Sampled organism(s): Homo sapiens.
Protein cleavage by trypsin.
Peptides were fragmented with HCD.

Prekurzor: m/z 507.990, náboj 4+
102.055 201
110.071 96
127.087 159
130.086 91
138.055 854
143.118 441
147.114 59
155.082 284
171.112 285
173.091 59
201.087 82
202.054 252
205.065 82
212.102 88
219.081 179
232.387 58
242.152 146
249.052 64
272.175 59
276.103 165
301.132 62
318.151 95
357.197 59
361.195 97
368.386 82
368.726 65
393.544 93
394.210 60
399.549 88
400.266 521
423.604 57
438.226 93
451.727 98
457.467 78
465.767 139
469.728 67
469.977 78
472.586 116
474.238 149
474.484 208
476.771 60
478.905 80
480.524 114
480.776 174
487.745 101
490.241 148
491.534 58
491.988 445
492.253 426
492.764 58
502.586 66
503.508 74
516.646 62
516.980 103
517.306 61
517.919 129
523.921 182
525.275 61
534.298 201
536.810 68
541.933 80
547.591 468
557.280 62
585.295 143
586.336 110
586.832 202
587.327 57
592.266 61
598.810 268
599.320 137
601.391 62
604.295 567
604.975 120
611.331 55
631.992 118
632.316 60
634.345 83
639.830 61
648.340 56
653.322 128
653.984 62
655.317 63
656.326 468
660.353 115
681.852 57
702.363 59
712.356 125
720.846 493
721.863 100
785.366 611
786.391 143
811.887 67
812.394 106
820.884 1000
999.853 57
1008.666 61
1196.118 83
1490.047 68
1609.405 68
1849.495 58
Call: AM[+15.9949]GLAEEDEHAPRERSSK [99%]
Molecular formula: C81H133N27O32S | Calculated mass: 2027.9331 Da | Protein: DNA-binding protein RFX5 (RFX5, P48382) | Residues: 248-265 | Neutral mass: 2027.931 Da | Order not fixed by the main ion series: A11-S17
Fragment annotation:
ion	m/z
y1	147.114
y8(2+)	465.767
y9(2+)	534.298
y10(2+)	598.810
y10(3+)	399.549
y11(2+)	656.326
y12(2+)	720.846
y13(2+)	785.366
y13(3+)	523.921
y14(2+)	820.884
y14(3+)	547.591
y15(3+)	585.295
y16(3+)	604.295
y17(3+)	653.322
b2	219.081
b3	276.103
y1-NH3	130.086
y9-H2O(2+)	525.275
y14-H2O(2+)	811.887
b2-CH4SO	155.082
b3-CH4SO	212.102
int GLA	242.152
int M[+15.9949]GL	318.151
imm E	102.055
imm H	110.071
y14-H2O(2+) isotope	812.394